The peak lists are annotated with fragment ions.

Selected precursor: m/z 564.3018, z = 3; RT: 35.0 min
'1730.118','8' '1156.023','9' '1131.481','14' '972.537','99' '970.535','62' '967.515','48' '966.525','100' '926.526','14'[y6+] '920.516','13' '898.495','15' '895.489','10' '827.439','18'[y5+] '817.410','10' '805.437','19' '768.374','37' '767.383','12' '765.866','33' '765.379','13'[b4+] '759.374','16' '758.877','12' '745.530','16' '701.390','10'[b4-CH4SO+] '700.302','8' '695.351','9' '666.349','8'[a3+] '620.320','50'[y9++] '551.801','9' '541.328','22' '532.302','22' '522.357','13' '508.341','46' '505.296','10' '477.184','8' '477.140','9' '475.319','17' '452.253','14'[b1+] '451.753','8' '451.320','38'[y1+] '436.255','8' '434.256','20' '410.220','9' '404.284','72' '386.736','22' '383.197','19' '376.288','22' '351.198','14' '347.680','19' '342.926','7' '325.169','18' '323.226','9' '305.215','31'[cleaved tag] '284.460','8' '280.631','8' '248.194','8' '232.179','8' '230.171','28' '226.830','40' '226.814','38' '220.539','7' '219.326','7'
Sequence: [TMTpro]-M[Oxidation]QNAVSSSDK[TMTpro]
Probability: 90%
Formula: C57[13C]14H121N15[15N]4O25S
Precursor error: -1.0 ppm
Explained intensity: 15%
Backbone bonds with an ion: 4 of 9
Species: Bdellovibrio bacteriovorus
Precursor neutral mass: 1689.884 Da
Order not fixed by the main ion series: Q2-A4, S6-D9

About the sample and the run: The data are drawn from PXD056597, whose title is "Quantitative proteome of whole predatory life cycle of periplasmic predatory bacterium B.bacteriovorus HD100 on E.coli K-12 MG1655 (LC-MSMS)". Organism of origin: Bdellovibrio bacteriovorus HD100. Conditions of this sample: strain: HD100 and K-12 MG1655; material: cell pellet; genotype: wild type; medium: Ca/HEPES buffer. Digested with trypsin. Acquired on Orbitrap Fusion Lumos.